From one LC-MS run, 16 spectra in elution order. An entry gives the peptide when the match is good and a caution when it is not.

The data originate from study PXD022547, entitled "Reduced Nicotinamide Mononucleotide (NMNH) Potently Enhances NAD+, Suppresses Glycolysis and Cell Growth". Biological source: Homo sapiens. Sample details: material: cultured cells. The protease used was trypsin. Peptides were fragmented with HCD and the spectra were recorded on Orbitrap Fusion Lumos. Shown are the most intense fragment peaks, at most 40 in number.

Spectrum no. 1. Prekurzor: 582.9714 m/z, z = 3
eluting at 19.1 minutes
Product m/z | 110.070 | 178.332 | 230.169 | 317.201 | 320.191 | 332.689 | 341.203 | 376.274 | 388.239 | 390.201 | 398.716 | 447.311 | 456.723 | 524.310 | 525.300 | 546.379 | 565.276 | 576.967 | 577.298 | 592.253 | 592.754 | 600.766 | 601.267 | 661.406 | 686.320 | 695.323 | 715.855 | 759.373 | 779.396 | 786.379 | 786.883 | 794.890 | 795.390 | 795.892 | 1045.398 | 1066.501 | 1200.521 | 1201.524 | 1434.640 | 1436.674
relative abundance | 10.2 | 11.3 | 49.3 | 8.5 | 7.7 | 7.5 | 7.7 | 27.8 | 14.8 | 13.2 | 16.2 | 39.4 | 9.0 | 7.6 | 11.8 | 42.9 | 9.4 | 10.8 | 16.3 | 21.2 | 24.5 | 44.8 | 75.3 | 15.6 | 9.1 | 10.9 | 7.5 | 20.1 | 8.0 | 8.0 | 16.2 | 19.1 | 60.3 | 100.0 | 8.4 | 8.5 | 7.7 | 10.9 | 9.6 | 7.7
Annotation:
376.274  y1 +K[+229.1629]
447.311  y2 +A
546.379  y3 +V
661.406  y4 +D
317.201  b1 +[+229.1629]-S
388.239  b2 +A
525.300  b3 +H
341.203  b4^2+ +R
398.716  b5^2+ +D
1200.521  b8 +C[+57.0215]ED
600.766  b8^2+
332.689  b4-17^2+
779.396  b5-17
390.201  b5-17^2+
592.253  b8-17^2+
576.967  precursor-17^3+
110.070  H immonium
230.169  whole tag
577.298  precursor-17^3+ isotope
592.754  b8-17^2+ isotope
601.267  b8^2+ isotope
1201.524  b8 isotope
Matches:
  [+229.1629]-SAHRDC[+57.0215]EDVAK[+229.1629] picked at isotope +1 | 99%

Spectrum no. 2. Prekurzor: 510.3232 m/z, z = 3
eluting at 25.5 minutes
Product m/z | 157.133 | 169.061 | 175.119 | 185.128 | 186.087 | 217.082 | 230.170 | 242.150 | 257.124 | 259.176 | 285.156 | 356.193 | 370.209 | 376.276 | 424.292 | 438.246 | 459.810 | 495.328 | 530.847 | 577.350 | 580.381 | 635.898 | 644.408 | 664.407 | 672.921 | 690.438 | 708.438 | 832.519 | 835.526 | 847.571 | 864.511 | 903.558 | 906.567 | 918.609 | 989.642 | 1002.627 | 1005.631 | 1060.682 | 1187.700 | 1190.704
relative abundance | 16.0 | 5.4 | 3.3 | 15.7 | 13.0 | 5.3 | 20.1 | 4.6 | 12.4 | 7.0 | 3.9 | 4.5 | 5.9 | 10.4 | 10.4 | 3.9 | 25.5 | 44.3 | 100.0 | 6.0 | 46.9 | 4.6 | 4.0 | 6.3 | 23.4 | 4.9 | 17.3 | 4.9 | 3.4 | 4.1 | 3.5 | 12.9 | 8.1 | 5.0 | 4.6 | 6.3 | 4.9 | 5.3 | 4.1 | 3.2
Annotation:
376.276  y1 +K[+229.1629]
847.571  y3 +NK[+229.1629]
424.292  y3^2+
918.609  y4 +A
459.810  y4^2+
989.642  y5 +A
495.328  y5^2+
1060.682  y6 +A
530.847  y6^2+
580.381  y7^2+ +V
644.408  y8^2+ +Q
672.921  y9^2+ +G
708.438  y10^2+ +A
185.128  b2 +IA
242.150  b3 +G
370.209  b4 +Q
577.350  b10^2+
635.898  y8-17^2+
664.407  y9-17^2+
157.133  a2
186.087  int GQ
257.124  int AGQ
285.156  int GQV
356.193  int AGQV
230.170  whole tag
Matches:
  IAGQVAAANK[+229.1629]K[+229.1629] | 99%

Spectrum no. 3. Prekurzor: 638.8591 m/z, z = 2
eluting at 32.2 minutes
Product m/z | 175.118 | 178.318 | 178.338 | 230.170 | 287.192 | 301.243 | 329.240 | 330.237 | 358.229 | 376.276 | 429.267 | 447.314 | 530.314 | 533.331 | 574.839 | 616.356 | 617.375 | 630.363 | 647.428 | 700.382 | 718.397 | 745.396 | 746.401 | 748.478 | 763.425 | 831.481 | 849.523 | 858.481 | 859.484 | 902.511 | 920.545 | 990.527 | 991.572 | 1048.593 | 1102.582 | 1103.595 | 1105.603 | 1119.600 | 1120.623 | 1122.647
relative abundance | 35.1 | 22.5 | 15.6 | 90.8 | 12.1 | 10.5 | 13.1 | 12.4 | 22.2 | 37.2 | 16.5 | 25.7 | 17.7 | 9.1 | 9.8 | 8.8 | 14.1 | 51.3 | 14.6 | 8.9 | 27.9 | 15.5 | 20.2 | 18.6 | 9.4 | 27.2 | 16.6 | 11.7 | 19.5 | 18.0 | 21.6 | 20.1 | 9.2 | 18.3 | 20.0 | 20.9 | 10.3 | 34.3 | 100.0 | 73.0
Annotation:
175.118  y1 +R
616.356  b3 +EK[+229.1629]E
745.396  b4 +E
858.481  b5 +L
1102.582  b7 +ML
230.170  whole tag
Matches:
  EK[+229.1629]EELMLR | 55%

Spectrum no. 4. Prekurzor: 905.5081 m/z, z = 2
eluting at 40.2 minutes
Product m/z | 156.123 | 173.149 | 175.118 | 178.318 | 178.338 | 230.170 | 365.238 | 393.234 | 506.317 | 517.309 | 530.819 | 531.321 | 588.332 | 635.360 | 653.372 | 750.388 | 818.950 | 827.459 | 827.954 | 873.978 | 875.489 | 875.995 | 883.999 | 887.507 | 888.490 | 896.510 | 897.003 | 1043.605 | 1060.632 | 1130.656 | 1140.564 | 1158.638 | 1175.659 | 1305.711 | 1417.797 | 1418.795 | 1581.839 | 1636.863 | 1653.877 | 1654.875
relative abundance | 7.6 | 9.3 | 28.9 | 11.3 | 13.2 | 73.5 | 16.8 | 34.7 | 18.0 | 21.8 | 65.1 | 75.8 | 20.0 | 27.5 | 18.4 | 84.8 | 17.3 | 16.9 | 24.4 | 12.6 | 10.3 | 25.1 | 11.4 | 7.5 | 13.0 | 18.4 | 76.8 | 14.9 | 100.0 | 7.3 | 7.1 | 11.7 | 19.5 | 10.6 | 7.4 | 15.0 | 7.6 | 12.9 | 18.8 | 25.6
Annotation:
175.118  y1 +R
517.309  y4 +TLQ
1060.632  y7 +GK[+229.1629]E
530.819  y7^2+
1175.659  y8 +N[+0.9840]
588.332  y8^2+
1417.797  y10 +LE
393.234  b1 +[+229.1629]-Y
506.317  b2 +L
635.360  b3 +E
750.388  b4 +N[+0.9840]
1043.605  y7-17
1158.638  y8-17
365.238  a1
896.510  precursor-18^2+
897.003  precursor-17^2+
230.170  whole tag
531.321  y7^2+ isotope
Matches:
  [+229.1629]-YLEN[+0.9840]GK[+229.1629]ETLQR | 99%

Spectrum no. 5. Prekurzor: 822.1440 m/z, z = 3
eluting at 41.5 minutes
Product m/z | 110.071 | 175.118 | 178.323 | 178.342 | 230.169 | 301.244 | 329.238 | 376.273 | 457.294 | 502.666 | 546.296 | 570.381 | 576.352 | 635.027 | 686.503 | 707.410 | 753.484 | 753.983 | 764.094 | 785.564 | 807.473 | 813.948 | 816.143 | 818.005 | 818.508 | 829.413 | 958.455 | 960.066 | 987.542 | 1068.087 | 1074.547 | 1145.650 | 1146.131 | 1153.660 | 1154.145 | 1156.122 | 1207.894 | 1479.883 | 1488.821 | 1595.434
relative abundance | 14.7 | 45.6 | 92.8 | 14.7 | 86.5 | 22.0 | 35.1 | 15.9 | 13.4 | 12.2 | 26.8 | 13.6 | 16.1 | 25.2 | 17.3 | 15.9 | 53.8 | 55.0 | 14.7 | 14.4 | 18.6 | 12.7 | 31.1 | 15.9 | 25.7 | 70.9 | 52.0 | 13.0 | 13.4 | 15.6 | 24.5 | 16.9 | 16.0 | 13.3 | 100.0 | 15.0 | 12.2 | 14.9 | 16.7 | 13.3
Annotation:
175.118  y1 +R
546.296  y6
829.413  y9 +PGE
958.455  y10 +E
1068.087  y16^2+
329.238  b1 +[+229.1629]-V
785.564  b3 +K[+229.1629]V
753.484  b7^2+
818.005  b8^2+ +E
301.244  a1
230.169  whole tag
753.983  b7^2+ isotope
818.508  b8^2+ isotope
Matches:
  [+229.1629]-VK[+229.1629]VTFK[+229.1629]DEPGEGSGVAR picked at isotope +1 | 90%

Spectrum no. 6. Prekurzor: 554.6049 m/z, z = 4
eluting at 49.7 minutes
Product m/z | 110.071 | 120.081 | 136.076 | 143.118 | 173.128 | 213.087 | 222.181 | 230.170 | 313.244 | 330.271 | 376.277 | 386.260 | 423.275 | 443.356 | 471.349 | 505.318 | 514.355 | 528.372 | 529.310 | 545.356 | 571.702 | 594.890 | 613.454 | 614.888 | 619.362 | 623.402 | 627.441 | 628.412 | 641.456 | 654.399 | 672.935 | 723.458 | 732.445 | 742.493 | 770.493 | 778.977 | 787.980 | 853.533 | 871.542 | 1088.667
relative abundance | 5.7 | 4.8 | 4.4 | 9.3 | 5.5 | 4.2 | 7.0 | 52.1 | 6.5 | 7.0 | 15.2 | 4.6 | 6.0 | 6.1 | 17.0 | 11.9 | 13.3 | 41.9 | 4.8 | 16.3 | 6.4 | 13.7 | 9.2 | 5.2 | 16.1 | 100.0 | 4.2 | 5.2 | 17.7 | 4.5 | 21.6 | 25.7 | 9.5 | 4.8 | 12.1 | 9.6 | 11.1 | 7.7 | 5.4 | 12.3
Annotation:
376.277  y1 +K[+229.1629]
505.318  y2 +E
619.362  y3 +N
732.445  y4 +I
545.356  y5^2+ +K[+229.1629]
594.890  y6^2+ +V
623.402  y7^2+ +G
672.935  y8^2+ +V
723.458  y9^2+ +T
787.980  y10^2+ +E
471.349  b2 +K[+229.1629]I
528.372  b3 +G
641.456  b4 +L
770.493  b5 +E
871.542  b6 +T
614.888  y7-17^2+
778.977  y10-18^2+
853.533  b6-18
330.271  a1
443.356  a2
514.355  int GVK[+229.1629]
627.441  int GVK[+229.1629]I
230.170  whole tag
Matches:
  K[+229.1629]IGLETVGVK[+229.1629]INEK[+229.1629] | 99%

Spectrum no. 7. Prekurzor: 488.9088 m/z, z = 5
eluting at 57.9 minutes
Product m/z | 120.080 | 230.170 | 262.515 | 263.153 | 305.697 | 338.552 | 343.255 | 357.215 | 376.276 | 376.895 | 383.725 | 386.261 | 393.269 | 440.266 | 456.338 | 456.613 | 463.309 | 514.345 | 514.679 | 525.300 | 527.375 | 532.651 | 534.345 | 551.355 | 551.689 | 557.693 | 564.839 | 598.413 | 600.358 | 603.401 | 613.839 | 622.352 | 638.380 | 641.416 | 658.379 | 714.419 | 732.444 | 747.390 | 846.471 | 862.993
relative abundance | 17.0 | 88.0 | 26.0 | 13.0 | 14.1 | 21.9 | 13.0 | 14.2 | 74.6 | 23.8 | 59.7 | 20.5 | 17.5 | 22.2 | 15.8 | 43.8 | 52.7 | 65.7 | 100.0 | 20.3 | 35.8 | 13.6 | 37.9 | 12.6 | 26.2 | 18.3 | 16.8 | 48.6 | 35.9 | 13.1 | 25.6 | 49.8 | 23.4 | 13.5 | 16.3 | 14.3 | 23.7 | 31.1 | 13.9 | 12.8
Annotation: -
Matches: none found

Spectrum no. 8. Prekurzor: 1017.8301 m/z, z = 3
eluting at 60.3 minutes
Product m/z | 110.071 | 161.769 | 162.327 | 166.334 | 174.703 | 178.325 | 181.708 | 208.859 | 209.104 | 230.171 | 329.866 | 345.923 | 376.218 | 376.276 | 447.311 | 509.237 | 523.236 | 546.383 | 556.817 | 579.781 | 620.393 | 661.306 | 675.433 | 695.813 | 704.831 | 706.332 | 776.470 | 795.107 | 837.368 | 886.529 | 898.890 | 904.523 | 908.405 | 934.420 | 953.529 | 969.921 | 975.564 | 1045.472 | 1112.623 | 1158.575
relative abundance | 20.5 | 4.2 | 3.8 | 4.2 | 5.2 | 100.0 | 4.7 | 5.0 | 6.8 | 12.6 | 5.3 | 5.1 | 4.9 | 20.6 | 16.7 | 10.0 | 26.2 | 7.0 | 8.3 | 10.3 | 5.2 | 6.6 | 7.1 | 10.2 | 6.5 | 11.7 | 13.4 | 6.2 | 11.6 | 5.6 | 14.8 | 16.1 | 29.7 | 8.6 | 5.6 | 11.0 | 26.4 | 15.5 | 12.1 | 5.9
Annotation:
376.276  y1 +K[+229.1629]
447.311  y2 +A
546.383  y3 +V
675.433  y4 +E
776.470  y5 +T
904.523  y6 +Q
975.564  y7 +A
1112.623  y8 +H
556.817  y8^2+
706.332  b4
837.368  b5 +M
908.405  b6 +A
1045.472  b7 +H
523.236  b7^2+
579.781  b8^2+ +L
661.306  b9^2+ +Y
704.831  b10^2+ +S
898.890  b13^2+ +LC[+57.0215]D
934.420  b14^2+ +A
969.921  b15^2+ +A
886.529  y6-18
695.813  b10-18^2+
209.104  int AH
110.071  H immonium
230.171  whole tag
Matches:
  [+229.1629]-SEMEMAHLYSLC[+57.0215]DAAHAQTEVAK[+229.1629] picked at isotope +1 | 99%

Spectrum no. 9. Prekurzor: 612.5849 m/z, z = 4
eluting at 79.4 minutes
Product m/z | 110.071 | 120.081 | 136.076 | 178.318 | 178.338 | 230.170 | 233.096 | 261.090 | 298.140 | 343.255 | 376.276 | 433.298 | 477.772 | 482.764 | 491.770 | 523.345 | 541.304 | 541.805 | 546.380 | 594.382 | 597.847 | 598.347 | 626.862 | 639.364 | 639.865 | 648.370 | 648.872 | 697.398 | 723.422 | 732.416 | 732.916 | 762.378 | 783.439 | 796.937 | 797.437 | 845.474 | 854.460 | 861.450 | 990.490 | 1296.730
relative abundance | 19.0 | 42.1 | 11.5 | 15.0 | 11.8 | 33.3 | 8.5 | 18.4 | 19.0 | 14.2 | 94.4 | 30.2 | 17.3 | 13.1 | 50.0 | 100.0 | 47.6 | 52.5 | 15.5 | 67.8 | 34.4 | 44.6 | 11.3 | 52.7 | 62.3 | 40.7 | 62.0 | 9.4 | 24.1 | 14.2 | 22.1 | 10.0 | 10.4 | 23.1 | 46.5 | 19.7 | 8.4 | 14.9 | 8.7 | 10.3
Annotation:
376.276  y1 +K[+229.1629]
523.345  y2 +F
594.382  y3 +A
723.422  y4 +E
854.460  y5 +M
343.255  b1 +[+229.1629]-L
845.474  b6
491.770  b7^2+ +H
541.304  b8^2+ +V
597.847  b9^2+ +L
648.370  b10^2+ +T
732.416  b12^2+ +PA
796.937  b13^2+ +E
482.764  b7-18^2+
639.364  b10-18^2+
233.096  int EM-28
261.090  int EM
298.140  int PAE
110.071  H immonium
120.081  F immonium
230.170  whole tag
541.805  b8^2+ isotope
598.347  b9^2+ isotope
639.865  b10-18^2+ isotope
648.872  b10^2+ isotope
732.916  b12^2+ isotope
797.437  b13^2+ isotope
Matches:
  [+229.1629]-LPNFGSHVLTPAEMEAFK[+229.1629] picked at isotope +1 | 99%

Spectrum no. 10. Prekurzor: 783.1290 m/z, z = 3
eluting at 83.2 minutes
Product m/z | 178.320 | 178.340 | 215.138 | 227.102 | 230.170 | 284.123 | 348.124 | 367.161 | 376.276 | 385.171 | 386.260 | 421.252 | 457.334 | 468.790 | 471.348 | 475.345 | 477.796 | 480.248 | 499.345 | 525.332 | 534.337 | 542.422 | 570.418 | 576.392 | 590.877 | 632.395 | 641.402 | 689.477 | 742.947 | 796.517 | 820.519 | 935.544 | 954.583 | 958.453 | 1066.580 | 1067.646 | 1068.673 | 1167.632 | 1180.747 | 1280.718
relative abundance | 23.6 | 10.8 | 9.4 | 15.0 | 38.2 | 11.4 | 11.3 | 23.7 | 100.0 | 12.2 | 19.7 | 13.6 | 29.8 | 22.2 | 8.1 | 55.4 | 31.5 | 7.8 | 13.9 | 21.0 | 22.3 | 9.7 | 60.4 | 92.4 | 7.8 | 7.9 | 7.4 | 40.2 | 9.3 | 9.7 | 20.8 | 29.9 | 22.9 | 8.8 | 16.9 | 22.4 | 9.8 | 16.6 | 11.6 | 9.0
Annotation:
376.276  y1 +K[+229.1629]
475.345  y2 +V
576.392  y3 +T
689.477  y4 +L
820.519  y5 +M
935.544  y6 +D
1066.580  y7 +M
1167.632  y8 +T
1280.718  y9 +L
457.334  b2 +VK[+229.1629]
570.418  b3 +I
796.517  b5 +PE
954.583  b7 +GT
477.796  b7^2+
534.337  b8^2+ +I
1180.747  b9 +L
590.877  b9^2+
641.402  b10^2+ +T
468.790  b7-18^2+
525.332  b8-18^2+
632.395  b10-18^2+
542.422  a3
215.138  int TI
227.102  int PE
284.123  int PEG
348.124  int TMD
385.171  int PEGT
471.348  int K[+229.1629]I
230.170  whole tag
Matches:
  VK[+229.1629]IPEGTILTMDMLTVK[+229.1629] | 99%

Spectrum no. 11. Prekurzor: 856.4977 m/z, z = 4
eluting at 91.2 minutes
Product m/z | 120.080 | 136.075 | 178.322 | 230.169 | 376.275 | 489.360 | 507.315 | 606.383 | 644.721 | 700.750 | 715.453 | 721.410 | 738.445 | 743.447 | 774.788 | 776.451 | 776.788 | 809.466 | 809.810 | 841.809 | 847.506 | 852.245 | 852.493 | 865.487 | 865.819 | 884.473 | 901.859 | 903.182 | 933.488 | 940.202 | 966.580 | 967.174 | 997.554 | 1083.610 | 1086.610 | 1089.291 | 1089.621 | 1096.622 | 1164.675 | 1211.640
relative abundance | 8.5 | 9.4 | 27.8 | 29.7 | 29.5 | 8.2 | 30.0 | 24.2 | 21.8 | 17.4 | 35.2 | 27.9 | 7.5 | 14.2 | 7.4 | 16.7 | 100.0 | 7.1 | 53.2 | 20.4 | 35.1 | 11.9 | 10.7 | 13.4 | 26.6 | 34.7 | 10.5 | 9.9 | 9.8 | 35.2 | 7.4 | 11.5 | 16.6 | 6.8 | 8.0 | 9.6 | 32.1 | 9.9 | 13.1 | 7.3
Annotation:
376.275  y1 +K[+229.1629]
489.360  y2 +L
715.453  y4 +PE
841.809  b17^3+
865.487  b18^3+ +A
903.182  b19^3+ +I
120.080  F immonium
230.169  whole tag
865.819  b18^3+ isotope
Matches:
  [+229.1629]-NLGIGK[+229.1629]VSSFEEK[+229.1629]MISDAIPELK[+229.1629] picked at isotope +1 | 45%
  [+229.1629]-N[+0.9840]LGIGK[+229.1629]VSSFEEK[+229.1629]MISDAIPELK[+229.1629] | 15%
Either deamidation, or the instrument picked a heavier isotope.

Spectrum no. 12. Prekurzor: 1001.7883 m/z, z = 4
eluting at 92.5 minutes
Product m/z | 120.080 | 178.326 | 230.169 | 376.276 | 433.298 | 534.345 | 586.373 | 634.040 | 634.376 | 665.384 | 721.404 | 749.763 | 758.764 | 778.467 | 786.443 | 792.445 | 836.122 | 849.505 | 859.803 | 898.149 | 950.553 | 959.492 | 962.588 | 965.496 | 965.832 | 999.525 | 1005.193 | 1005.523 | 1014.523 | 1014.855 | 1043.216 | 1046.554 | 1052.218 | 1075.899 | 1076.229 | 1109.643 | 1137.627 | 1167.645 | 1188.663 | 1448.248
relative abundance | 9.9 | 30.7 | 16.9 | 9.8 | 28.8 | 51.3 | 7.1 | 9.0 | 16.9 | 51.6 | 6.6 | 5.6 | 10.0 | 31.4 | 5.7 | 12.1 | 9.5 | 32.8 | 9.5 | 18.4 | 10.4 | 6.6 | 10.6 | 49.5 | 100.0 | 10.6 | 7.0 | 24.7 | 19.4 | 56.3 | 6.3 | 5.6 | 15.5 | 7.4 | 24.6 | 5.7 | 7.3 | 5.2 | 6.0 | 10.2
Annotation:
376.276  y1 +K[+229.1629]
433.298  y2 +G
534.345  y3 +T
665.384  y4 +M
778.467  y5 +L
849.505  y6 +A
962.588  y7 +L
1109.643  y8 +F
586.373  b4
999.525  b8
950.553  b12^2+
634.040  b12^3+
1137.627  b15^2+ +C[+57.0215]TI
758.764  b15^3+
792.445  b16^3+ +T
836.122  b17^3+ +M
859.803  b18^3+ +A
898.149  b19^3+ +D
965.496  b21^3+ +SD
1014.523  b22^3+ +F
1052.218  b23^3+ +L
1075.899  b24^3+ +A
120.080  F immonium
230.169  whole tag
634.376  b12^3+ isotope
965.832  b21^3+ isotope
1014.855  b22^3+ isotope
1076.229  b24^3+ isotope
Matches:
  [+229.1629]-GSVLPNSDK[+229.1629]K[+229.1629]ADC[+57.0215]TITMADSDFLALMTGK[+229.1629] picked at isotope +1 | 99%

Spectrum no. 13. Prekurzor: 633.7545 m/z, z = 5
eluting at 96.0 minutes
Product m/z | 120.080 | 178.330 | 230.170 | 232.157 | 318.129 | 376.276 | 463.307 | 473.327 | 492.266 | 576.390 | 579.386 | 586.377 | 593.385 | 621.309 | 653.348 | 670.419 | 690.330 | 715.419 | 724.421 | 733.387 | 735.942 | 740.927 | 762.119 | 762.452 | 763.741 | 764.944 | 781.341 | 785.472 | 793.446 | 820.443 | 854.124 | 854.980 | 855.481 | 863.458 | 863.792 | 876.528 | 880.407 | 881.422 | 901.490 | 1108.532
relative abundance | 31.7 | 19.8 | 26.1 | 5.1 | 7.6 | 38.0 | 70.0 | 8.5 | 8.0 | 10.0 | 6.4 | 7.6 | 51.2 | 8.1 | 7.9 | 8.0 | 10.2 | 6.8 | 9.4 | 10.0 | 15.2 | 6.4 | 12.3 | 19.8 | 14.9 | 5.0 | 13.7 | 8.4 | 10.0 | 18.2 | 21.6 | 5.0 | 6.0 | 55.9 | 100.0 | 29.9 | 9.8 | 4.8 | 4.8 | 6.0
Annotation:
376.276  y1 +K[+229.1629]
463.307  y2 +S
232.157  y2^2+
576.390  y3 +L
762.452  y5 +GE
764.944  y11^2+
793.446  y12^2+ +G
724.421  y15^3+ +DK[+229.1629]L
762.119  y16^3+ +L
492.266  b2 +[+229.1629]-FD
621.309  b3 +E
781.341  b4 +C[+57.0215]
880.407  b5 +V
733.387  b8^2+ +LDK[+229.1629]
763.741  b15^3+
820.443  b17^3+ +LG
863.458  b18^3+ +E
586.377  int LDK[+229.1629]
120.080  F immonium
230.170  whole tag
863.792  b18^3+ isotope
Matches:
  [+229.1629]-FDEC[+57.0215]VLDK[+229.1629]LGWVRPDLGELSK[+229.1629] picked at isotope +1 | 99%

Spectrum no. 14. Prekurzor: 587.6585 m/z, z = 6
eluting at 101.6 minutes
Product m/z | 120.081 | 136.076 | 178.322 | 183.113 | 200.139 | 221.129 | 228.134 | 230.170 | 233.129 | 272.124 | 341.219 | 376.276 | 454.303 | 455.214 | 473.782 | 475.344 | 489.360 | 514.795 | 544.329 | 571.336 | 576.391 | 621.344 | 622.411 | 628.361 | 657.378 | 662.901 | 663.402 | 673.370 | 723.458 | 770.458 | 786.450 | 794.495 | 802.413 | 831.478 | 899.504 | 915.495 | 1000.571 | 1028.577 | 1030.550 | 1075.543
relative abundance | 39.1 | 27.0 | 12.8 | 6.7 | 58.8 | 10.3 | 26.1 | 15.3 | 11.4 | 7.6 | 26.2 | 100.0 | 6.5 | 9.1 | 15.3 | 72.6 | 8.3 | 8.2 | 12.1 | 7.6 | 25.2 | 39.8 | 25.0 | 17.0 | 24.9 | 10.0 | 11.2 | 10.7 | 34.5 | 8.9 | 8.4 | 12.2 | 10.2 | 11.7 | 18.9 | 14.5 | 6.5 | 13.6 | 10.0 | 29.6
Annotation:
376.276  y1 +K[+229.1629]
475.344  y2 +V
622.411  y3 +F
723.458  y4 +T
794.495  y5 +A
228.134  b2 +NI
341.219  b3 +I
454.303  b4 +L
628.361  b9^2+
200.139  a2
272.124  int VGD
544.329  int EGK[+229.1629]
673.370  int EEGK[+229.1629]
120.081  F immonium
136.076  Y immonium
230.170  whole tag
Matches:
  NIILEEGK[+229.1629]EILVGDVGQTVDDPYATFVK[+229.1629] | 90%

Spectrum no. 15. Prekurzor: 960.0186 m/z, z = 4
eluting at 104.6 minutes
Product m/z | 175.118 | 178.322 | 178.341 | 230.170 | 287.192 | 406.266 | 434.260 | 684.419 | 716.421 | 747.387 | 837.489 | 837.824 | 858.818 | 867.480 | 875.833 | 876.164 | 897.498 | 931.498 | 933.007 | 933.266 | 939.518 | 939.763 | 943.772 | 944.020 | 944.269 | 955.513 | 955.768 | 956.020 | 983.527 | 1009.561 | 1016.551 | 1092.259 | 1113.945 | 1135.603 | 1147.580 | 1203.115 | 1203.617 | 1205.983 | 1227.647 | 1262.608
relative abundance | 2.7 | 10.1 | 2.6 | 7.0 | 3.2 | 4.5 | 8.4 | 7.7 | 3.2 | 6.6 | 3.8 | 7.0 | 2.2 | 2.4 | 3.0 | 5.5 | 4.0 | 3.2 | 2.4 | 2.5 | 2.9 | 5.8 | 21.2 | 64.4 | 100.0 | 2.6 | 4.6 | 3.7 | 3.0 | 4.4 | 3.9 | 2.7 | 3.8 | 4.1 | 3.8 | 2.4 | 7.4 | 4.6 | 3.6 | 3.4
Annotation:
175.118  y1 +R
716.421  y10^2+
858.818  y17^3+
287.192  b1 +[+229.1629]-G
434.260  b2 +F
747.387  b5 +PTD
1147.580  b9
1262.608  b10 +D
931.498  b13^2+ +IK[+229.1629]E
1203.115  b17^2+
684.419  y10-64^2+
406.266  a2
943.772  precursor-64^4+
955.513  precursor-17^4+
230.170  whole tag
944.020  precursor-64^4+ isotope
944.269  precursor-64^4+ 2nd isotope
955.768  precursor-17^4+ isotope
956.020  precursor-17^4+ 2nd isotope
1203.617  b17^2+ isotope
Matches:
  [+229.1629]-GFPTDATLDDIK[+229.1629]EWLEDK[+229.1629]GQVLNIQM[+15.9949]R picked at isotope +1 | 90%

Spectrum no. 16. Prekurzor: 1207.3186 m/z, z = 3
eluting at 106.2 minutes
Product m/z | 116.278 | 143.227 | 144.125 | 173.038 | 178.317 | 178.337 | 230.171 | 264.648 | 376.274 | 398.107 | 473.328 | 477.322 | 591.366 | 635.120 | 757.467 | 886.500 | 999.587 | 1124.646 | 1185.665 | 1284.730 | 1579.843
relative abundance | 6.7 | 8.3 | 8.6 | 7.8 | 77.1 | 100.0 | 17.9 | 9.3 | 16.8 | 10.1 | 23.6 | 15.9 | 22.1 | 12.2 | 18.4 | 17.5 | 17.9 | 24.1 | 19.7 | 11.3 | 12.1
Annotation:
376.274  y1 +K[+229.1629]
477.322  y2 +T
591.366  y3 +N
1124.646  y8
757.467  b5
886.500  b6 +E
999.587  b7 +I
1185.665  b9 +GE
1284.730  b10 +V
230.171  whole tag
Matches:
  [+229.1629]-LVTVDEIGEVEELPLNESADITFATLNTK[+229.1629] picked at isotope +1 | 90%